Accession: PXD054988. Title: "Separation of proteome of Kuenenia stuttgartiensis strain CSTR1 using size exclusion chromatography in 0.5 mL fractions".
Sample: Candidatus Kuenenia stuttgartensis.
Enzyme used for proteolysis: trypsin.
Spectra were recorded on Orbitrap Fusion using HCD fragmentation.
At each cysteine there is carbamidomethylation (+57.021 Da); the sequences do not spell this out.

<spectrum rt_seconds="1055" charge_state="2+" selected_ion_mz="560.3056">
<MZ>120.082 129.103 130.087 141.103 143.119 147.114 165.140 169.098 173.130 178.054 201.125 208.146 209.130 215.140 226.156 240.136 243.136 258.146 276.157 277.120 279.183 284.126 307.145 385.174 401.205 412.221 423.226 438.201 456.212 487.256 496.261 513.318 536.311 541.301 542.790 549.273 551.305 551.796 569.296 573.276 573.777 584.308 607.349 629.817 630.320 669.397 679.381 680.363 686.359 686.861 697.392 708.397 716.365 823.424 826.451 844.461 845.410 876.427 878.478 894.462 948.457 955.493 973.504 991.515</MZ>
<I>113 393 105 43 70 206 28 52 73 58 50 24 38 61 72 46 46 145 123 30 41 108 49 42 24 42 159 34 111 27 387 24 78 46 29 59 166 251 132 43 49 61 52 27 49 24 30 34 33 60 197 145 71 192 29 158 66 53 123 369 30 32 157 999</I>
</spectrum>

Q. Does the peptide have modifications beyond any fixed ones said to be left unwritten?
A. Nope.

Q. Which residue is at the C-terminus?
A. K = lysine.

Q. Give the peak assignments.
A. y1+ (147.114) | y2+ (276.157) | y3+ (423.226) | y4+ (536.311) | y5+ (607.349) | y6+ (708.397) | y7+ (823.424) | y8+ (894.462) | y9+ (991.515) | y9++ (496.261) | b2+ (226.156) | b4+ (412.221) | b6+ (584.308) | b7+ (697.392) | b8+ (844.461) | b9+ (973.504) | b9++ (487.256) | y1-H2O+ (129.103) | y1-NH3+ (130.087) | y2-H2O+ (258.146) | b2-H2O+ (208.146) | b2-NH3+ (209.130) | b3-H2O+ (279.183) | b7-H2O+ (679.381) | b7-NH3+ (680.363) | b8-H2O+ (826.451) | b9-H2O+ (955.493) | a7+ (669.397) | precursor-H2O++ (551.305) | precursor-NH3++ (551.796) | int. PA-CO (141.103) | int. PA (169.098) | int. FE (277.120) | int. PAD (284.126) | int. PADT (385.174) | int. DTAL (401.205) | int. PADTA (456.212) | int. PADTAL (569.296) | immonium F (120.082)

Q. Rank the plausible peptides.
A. KPADTALFEK (prob. 0.99)

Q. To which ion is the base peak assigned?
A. The ion y9+ gives the peak at m/z 991.515; it corresponds to the last 9 residues (PADTALFEK), charge 1+.